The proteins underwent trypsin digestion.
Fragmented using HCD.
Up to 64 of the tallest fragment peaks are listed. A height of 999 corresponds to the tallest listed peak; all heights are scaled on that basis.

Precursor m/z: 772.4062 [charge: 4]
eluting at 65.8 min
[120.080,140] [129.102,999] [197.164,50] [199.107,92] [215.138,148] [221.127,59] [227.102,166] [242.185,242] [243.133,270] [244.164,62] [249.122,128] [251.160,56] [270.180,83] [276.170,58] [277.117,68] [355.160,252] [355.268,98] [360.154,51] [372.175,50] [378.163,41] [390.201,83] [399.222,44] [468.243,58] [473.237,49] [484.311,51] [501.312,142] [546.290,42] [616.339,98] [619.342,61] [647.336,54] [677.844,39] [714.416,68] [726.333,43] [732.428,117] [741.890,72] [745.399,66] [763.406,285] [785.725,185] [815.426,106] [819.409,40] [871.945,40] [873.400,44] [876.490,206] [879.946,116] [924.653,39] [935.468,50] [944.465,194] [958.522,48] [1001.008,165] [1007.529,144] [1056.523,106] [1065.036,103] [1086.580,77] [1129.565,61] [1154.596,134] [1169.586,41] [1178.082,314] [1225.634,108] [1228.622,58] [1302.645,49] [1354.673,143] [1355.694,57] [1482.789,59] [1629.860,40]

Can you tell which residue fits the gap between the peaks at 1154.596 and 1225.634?
Between the peaks lies a gap of 71.038, matching alanine (A), for which the residue mass is 71.037.

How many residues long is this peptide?
Residues: 25.

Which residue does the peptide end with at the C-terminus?
Lysine, K.

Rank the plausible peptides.
IKIEFTPEQIEEFKEAFMLFDRTPK
Confidence: confident

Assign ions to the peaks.
120.080 = immonium F, 129.102 = y(1)-18, 199.107 = internal-TP, 215.138 = internal-IE-28, 221.127 = internal-FT-28, 227.102 = internal-PE, 242.185 = b(2), 243.133 = internal-IE, 244.164 = y(2), 249.122 = internal-FT, 251.160 = y(4)^2, 276.170 = internal-FK, 277.117 = internal-EF, 355.160 = internal-PEQ, 355.268 = b(3), 360.154 = internal-EFT-18, 372.175 = internal-IEE, 378.163 = internal-EFT, 390.201 = internal-IEF, 468.243 = internal-PEQI, 484.311 = b(4), 501.312 = y(4), 616.339 = y(5), 677.844 = y(11)^2, 714.416 = b(6)-18, 732.428 = b(6), 741.890 = y(12)^2, 745.399 = y(6)-18, 763.406 = y(6), 785.725 = y(19)^3, 815.426 = y(13)^2, 819.409 = y(20)^3, 876.490 = y(7), 879.946 = y(14)^2, 935.468 = y(15)-18^2, 944.465 = y(15)^2, 958.522 = b(8), 1001.008 = y(16)^2, 1007.529 = y(8), 1056.523 = y(17)-17^2, 1065.036 = y(17)^2, 1086.580 = b(9), 1129.565 = y(18)^2, 1154.596 = y(9), 1178.082 = y(19)^2, 1225.634 = y(10), 1354.673 = y(11)

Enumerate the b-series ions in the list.
b2, b3, b4, b6, b8 and b9.

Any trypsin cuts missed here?
3, located after K2, K14 and R22.

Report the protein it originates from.
Myosin light chain 3 (MYL3, P08590), residues 42 to 66.